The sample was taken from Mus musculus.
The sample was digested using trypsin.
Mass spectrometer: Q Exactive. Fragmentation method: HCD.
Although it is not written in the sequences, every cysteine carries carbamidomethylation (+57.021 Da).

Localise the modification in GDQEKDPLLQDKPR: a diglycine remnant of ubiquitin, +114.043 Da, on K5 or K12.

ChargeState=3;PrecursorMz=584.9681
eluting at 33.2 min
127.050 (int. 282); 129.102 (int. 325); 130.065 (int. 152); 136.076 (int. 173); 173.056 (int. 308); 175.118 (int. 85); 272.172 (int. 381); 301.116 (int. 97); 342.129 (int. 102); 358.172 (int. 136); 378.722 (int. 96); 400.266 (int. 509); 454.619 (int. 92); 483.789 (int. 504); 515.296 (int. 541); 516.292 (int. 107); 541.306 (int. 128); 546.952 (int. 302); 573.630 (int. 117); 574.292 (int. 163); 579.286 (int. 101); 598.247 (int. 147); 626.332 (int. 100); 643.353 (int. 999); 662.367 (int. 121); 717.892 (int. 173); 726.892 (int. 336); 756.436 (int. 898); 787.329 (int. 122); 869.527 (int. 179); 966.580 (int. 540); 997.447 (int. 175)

Checked against y_4 at 515.296, y_5 at 643.353 and y_6 at 756.436: K5 fits, no fit for K12. The peptide is GDQEK(gg)DPLLQDKPR, with the modification on K5.

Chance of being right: 0.99
Assignments: 175.118 -> y_1 | 272.172 -> y_2 | 400.266 -> y_3 | 515.296 -> y_4 | 643.353 -> y_5 | 756.436 -> y_6 | 378.722 -> y_6++ | 869.527 -> y_7 | 966.580 -> y_8 | 483.789 -> y_8++ | 541.306 -> y_9++ | 662.367 -> y_10++ | 726.892 -> y_11++ | 173.056 -> b_2 | 301.116 -> b_3 | 787.329 -> b_6 | 997.447 -> b_8 | 626.332 -> y_5-NH3 | 717.892 -> y_11-H2O++ | 579.286 -> parent-NH3+++ | 358.172 -> int. K(gg)D